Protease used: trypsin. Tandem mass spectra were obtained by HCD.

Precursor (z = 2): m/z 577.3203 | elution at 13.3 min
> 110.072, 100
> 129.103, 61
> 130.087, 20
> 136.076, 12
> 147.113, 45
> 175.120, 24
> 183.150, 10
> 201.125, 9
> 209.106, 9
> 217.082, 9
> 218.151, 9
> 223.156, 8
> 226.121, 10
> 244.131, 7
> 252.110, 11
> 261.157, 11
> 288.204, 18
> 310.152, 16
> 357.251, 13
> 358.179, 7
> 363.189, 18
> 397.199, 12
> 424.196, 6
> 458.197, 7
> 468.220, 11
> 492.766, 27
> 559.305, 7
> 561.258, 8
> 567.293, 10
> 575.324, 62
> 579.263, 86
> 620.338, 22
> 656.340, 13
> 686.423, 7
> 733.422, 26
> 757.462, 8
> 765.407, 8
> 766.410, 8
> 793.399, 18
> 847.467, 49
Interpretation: SATHAVLAAANK
Estimated confidence: fairly confident
Also possible: none
Mods: none
Formula: C49H84N16O16
Explained intensity: 36%
Order not shown by the fragments: S1-H4, L7-A10
Interpreted peaks:
> 110.072, 100 immonium H
> 129.103, 61 y1-H2O+
> 130.087, 20 y1-NH3+
> 136.076, 12 ?
> 147.113, 45 y1+
> 175.120, 24 ?
> 183.150, 10 ?
> 201.125, 9 ?
> 209.106, 9 ?
> 217.082, 9 ?
> 218.151, 9 ?
> 223.156, 8 ?
> 226.121, 10 ?
> 244.131, 7 y2-NH3+
> 252.110, 11 ?
> 261.157, 11 y2+
> 288.204, 18 ?
> 310.152, 16 internal ATH
> 357.251, 13 ?
> 358.179, 7 ?
> 363.189, 18 ?
> 397.199, 12 ?
> 424.196, 6 ?
> 458.197, 7 ?
> 468.220, 11 b5+
> 492.766, 27 ?
> 559.305, 7 ?
> 561.258, 8 ?
> 567.293, 10 b6+
> 575.324, 62 ?
> 579.263, 86 ?
> 620.338, 22 ?
> 656.340, 13 ?
> 686.423, 7 y7+
> 733.422, 26 ?
> 757.462, 8 y8+
> 765.407, 8 ?
> 766.410, 8 ?
> 793.399, 18 ?
> 847.467, 49 ?